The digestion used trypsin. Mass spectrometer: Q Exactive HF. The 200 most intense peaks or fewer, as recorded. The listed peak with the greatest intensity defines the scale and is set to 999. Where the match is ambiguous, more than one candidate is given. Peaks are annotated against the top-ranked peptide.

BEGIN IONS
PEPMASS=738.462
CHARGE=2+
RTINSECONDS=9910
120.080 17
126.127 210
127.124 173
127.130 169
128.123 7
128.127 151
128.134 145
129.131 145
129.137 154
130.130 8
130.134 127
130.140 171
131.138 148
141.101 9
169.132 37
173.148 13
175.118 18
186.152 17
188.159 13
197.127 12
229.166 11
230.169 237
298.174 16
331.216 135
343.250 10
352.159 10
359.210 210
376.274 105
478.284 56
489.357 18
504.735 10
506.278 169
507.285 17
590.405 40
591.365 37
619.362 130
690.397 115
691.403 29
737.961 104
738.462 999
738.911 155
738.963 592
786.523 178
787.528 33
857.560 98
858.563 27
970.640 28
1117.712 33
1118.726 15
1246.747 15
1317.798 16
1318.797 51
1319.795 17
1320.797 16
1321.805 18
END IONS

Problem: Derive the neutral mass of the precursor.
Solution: 1474.909 Da [(m/z − 1.00728) × 2].

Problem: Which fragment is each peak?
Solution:
120.080: immonium F
126.127: reporter
127.124: reporter
127.130: reporter
128.123: reporter
128.127: reporter
128.134: reporter
129.131: reporter
129.137: reporter
130.130: reporter
130.134: reporter
130.140: reporter
131.138: reporter
169.132: internal PV-CO
197.127: internal PV
230.169: cleaved tag
298.174: internal PVT
331.216: a1
359.210: b1
376.274: y1
478.284: a2
489.357: y2
506.278: b2
507.285: b2 iso1
590.405: y3
591.365: a3
619.362: b3
690.397: b4
691.403: b4 iso1
738.462: parent^2+
738.963: parent^2+ iso1
786.523: y5
787.528: y5 iso1
857.560: y6
858.563: y6 iso1
970.640: y7
1117.712: y8

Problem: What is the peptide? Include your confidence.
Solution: (+229.16)-EFIAPVTLK(+229.16)
Confidence: near certain, 99%

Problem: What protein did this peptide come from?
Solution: Procollagen-lysine,2-oxoglutarate 5-dioxygenase 2 (Plod2, Q9R0B9, Mus musculus), residues 628 to 636 (shared; other genes: 1).